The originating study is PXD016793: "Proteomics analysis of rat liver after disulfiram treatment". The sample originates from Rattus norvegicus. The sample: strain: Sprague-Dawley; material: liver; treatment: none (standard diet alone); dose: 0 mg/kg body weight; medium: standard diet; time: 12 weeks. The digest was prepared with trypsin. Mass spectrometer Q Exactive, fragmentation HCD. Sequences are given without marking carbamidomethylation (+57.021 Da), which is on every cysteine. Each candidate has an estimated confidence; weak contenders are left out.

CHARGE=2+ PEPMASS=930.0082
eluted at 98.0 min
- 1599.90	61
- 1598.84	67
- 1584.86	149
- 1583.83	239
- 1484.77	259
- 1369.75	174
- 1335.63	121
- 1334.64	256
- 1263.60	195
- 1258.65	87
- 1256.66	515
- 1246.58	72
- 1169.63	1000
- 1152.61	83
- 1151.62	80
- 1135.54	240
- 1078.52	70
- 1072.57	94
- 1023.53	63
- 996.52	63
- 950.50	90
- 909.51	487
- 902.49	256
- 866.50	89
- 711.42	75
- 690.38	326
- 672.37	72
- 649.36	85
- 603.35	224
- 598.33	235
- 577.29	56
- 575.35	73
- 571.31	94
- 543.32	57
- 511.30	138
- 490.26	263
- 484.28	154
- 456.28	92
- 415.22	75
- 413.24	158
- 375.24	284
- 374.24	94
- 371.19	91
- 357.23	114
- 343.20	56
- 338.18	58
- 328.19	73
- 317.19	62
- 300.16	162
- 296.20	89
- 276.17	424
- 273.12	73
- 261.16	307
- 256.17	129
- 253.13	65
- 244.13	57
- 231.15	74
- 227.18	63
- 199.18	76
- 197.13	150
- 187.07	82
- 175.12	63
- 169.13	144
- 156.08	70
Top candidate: FKVDLSPYPTISHINK - 99%
Theoretical neutral mass: 1857.9989 Da
Precursor mass error: +1.6 ppm
Matched intensity: 63%
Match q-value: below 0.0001
Species: Rattus norvegicus
Residues whose order the peaks leave open: F1-K2, P9-T10, N15-K16
Annotated peaks:
261.16  y2 +NK
374.24  y3 +I
511.30  y4 +H
598.33  y5 +S
711.42  y6 +I
909.51  y8 +PT
1072.57  y9 +Y
1169.63  y10 +P
1256.66  y11 +S
1369.75  y12 +L
1484.77  y13 +D
1583.83  y14 +V
276.17  b2 +FK
375.24  b3 +V
490.26  b4 +D
603.35  b5 +L
690.38  b6 +S
950.50  b8 +PY
1598.84  b14
244.13  y2-NH3
1151.62  y10-H2O
1152.61  y10-NH3
357.23  b3-H2O
672.37  b6-H2O
575.35  a5
328.19  int(VDL)
338.18  int(ISH)
343.20  int(KVD)
415.22  int(VDLS)
456.28  int(KVDL)
649.36  int(PTISHI)
Probably co-isolated: LLGEIAQGNENYAGIAAR/2 at m/z 930.48, with y1 175.12, b2 227.18, y3 317.19, b4 413.24, y10 1078.52, y11 1135.54, y12 1263.60, y13 1334.64